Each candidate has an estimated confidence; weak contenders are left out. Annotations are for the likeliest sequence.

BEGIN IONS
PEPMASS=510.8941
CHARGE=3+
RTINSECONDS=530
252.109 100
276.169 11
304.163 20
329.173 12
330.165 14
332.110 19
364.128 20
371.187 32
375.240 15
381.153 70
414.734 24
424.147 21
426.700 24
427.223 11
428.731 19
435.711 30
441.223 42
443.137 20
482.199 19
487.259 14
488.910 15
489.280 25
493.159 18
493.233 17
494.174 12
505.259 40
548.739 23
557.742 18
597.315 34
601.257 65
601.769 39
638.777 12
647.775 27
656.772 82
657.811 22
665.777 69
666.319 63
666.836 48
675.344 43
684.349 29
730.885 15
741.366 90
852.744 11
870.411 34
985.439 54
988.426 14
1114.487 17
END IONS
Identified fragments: 741.366: y7, 656.772: y12-H2O^2+, 665.777: y12^2+, 601.257: y11^2+, 985.439: y9, 441.223: y3, 870.411: y8, 597.315: y5, 371.187: y7^2+, 435.711: y8^2+, 684.349: y6, 426.700: y8-H2O^2+, 548.739: y10-H2O^2+, 304.163: y2, 332.110: int SED, 557.742: y10^2+, 1114.487: y10, 330.165: b3
Sequence: SLESEDEGSGVHER (0.99)
Calculated mass: 1529.6594 Da; Error: +0.7 ppm; Cleavages seen: 10 of 13; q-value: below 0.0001; Order taken from the database: S1-L2, G10-V11, E13-R14

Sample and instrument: The sample was obtained from Myxococcus xanthus DK 1622. Sample conditions: strain: DK1622 background; material: cells. The protease here was trypsin. MS instrument: Orbitrap Exploris 480 | fragmentation: HCD.